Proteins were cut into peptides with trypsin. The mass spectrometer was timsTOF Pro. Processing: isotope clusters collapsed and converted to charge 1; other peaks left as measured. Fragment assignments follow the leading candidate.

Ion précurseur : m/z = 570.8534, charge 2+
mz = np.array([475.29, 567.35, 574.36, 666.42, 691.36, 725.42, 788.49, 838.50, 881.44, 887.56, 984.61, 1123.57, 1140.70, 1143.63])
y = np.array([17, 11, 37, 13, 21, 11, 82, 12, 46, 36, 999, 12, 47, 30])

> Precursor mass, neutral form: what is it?
Take the m/z, subtract 1.00728, multiply what remains by 2, and you get 1139.692 Da.

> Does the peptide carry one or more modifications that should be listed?
Affirmative: hydroxyisobutyrylation on K5.

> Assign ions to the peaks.
y(8) 984.61 | y(6) 788.49 | p 1140.70 | y(5) 574.36 | y(7) 887.56 | y(4) 475.29 | b(6) 666.42 | internal PVK[hydroxyisobutyryl]VTN 725.42 | b(5) 567.35

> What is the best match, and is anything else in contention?
GVPVK[hydroxyisobutyryl]VTNIK
Match confidence: probable, 90%

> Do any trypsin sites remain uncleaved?
No site was missed.

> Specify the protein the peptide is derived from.
Argininosuccinate synthase (Ass1, P16460), residues 230 to 239.